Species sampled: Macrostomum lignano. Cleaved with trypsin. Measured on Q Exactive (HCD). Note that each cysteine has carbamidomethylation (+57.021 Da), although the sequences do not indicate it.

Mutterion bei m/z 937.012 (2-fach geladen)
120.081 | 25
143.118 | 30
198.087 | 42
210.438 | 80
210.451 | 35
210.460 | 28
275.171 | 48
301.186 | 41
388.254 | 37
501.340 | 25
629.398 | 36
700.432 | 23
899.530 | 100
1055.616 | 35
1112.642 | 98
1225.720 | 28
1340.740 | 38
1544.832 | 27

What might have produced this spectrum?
{"ASGIGFDLGGVGAAAGALIGAK": "almost certain, 99%"}

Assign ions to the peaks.
899.530 is y11 | 1112.642 is y14 | 275.171 is y3 | 198.087 is b3-H2O | 1340.740 is y16 | 388.254 is y4 | 629.398 is y7 | 1055.616 is y13 | 1225.720 is y15 | 1544.832 is y18 | 501.340 is y5 | 120.081 is imm. F | 700.432 is y8

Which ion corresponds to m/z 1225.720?
At m/z 1225.720 the ion is y15, which denotes the last 15 residues (LGGVGAAAGALIGAK), charge 1+.

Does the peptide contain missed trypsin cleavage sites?
No missed cleavages.

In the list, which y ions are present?
y3, y4, y5, y7, y8, y11, y13, y14, y15, y16 and y18.